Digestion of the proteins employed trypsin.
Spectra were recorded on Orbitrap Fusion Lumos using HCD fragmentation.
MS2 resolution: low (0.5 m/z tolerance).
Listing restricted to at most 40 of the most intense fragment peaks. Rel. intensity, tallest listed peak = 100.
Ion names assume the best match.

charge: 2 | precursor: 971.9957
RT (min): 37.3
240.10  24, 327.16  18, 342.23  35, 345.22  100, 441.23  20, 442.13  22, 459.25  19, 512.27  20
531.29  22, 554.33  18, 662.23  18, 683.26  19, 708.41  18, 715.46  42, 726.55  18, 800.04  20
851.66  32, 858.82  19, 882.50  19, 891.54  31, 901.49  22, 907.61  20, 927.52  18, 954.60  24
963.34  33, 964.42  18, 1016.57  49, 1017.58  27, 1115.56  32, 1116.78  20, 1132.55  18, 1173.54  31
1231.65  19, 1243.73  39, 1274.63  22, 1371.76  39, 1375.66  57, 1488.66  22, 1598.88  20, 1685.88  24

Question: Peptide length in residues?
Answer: Peptide length = 17 residues.

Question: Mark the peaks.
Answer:
m/z 240.10: b2-H2O
m/z 327.16: b3-H2O
m/z 345.22: y3 or b3
m/z 441.23: b4-H2O
m/z 442.13: b4-NH3 or y4-H2O
m/z 459.25: b4
m/z 531.29: y5
m/z 554.33: b5-H2O
m/z 683.26: b6-NH3
m/z 715.46: y7
m/z 800.04: y14(2+) or b14(2+)
m/z 907.61: y16(2+)
m/z 927.52: b8
m/z 963.34: precursor-H2O(2+)
m/z 1016.57: y9
m/z 1017.58: y9 iso1
m/z 1115.56: y10
m/z 1243.73: y11
m/z 1371.76: y12
m/z 1598.88: y14
m/z 1685.88: y15

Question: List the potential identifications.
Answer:
* EKSNIQQVWDAIADPTK, probability 0.99

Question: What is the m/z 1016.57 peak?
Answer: The ion observed at m/z 1016.57 is y9. It represents the last 9 residues (WDAIADPTK), charge 1+.

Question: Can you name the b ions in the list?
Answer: b4 and b8.

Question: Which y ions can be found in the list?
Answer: y5, y7, y9, y10, y11, y12, y14, y15 and y16.